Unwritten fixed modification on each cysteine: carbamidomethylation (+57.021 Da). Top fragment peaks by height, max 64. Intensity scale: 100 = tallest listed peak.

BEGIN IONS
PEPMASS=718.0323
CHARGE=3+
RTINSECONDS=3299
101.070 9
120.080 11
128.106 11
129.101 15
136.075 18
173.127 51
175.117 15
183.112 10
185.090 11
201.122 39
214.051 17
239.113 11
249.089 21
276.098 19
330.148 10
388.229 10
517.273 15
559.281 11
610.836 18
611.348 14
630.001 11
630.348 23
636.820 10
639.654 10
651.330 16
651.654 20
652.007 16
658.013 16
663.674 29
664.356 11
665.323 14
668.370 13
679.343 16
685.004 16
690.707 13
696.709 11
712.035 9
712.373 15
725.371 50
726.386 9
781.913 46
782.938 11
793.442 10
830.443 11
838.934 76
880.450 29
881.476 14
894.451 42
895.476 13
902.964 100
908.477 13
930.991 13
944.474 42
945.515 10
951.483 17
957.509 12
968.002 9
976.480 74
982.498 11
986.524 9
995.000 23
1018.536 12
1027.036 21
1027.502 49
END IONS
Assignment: VTM[Oxidation]QNLNDRLASYLENVR (confident)
Elemental formula: C90H150N28O31S | Calculated monoisotopic mass: 2151.0743 Da | Matched intensity: 54% | Backbone bonds with an ion: 13 of 17 | Protein match: Keratin, type I cytoskeletal 27 (KRT27, Q7Z3Y8) | Position in protein: 86-103 | Measured neutral mass: 2151.075 Da
What each peak is: 902.96 [y15++] | 838.93 [y14++] | 976.48 [y16++] | 173.13 [a2] | 725.37 [y12++] | 781.91 [y13++] | 894.45 [y15-NH3++] | 201.12 [b2] | 880.45 [y7] | 630.35 [y5] | 249.09 [internal TM[Oxidation]] | 276.10 [internal M[Oxidation]Q] | 610.84 [y10++] | 136.08 [Imm-Y] | 951.48 [y8] | 685.00 [y17+++] | 175.12 [y1] | 517.27 [y4] | 183.11 [b2-H2O] | 330.15 [b3-H2O] | 388.23 [y3] | 636.82 [b11++] | 101.07 [Imm-Q]

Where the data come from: The sample was prepared from Homo sapiens. Peptides were generated by digestion with trypsin. For these spectra the fragmentation method was HCD.